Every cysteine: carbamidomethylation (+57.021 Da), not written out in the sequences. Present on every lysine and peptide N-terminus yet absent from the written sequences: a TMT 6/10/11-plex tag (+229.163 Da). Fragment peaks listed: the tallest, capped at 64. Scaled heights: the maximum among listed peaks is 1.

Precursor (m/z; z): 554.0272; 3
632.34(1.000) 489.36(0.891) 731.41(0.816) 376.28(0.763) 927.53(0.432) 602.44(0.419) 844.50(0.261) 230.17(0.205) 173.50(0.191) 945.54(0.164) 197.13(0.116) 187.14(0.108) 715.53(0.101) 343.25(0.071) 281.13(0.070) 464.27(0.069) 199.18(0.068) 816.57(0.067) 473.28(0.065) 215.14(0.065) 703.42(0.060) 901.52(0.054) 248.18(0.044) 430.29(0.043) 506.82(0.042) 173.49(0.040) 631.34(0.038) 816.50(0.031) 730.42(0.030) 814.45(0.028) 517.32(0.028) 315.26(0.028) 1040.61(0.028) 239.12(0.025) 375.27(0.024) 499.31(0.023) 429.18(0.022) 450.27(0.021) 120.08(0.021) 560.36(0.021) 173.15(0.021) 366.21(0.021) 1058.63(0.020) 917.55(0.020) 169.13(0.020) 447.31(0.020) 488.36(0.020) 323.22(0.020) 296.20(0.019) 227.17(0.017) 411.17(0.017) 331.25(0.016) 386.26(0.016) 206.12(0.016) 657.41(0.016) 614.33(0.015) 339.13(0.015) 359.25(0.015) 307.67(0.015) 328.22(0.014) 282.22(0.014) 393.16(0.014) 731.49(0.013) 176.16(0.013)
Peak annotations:
m/z 376.28: y1
m/z 489.36: y2
m/z 602.44: y3
m/z 715.53: y4
m/z 816.57: y5
m/z 343.25: b1
m/z 430.29: b2
m/z 517.32: b3
m/z 632.34: b4
m/z 731.41: b5
m/z 844.50: b6
m/z 945.54: b7
m/z 1058.63: b8
m/z 359.25: y1-NH3
m/z 499.31: b3-H2O
m/z 614.33: b4-H2O
m/z 927.53: b7-H2O
m/z 1040.61: b8-H2O
m/z 315.26: a1
m/z 703.42: a5
m/z 816.50: a6
m/z 917.55: a7
m/z 187.14: int LT-CO
m/z 197.13: int LT-H2O
m/z 199.18: int LL-CO
m/z 215.14: int LT
m/z 227.17: int LL
m/z 328.22: int LTL
m/z 230.17: whole tag
Assignment: LSSDVLTLLIK [very strong, 99%]
Chemical formula: C71[13C]8H140N14[15N]2O21 | Calculated mass: 1659.0588 Da | Mass error: +0.6 ppm | Explained intensity: 84% | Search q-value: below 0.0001 | Protein match: Lon protease homolog, mitochondrial (LONP1, A0A8D1J7Z7) | Species: Sus scrofa | Measured neutral mass: 1659.060 Da | Residues the ladder does not order: none

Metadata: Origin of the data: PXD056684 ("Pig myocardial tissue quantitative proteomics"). The biological source of the sample is Sus scrofa domesticus. Recorded for this sample: strain: Large White; material: myocardial tissue. Enzymatic digestion was performed using trypsin. Instrument used: Orbitrap Fusion. Fragmentation used: HCD.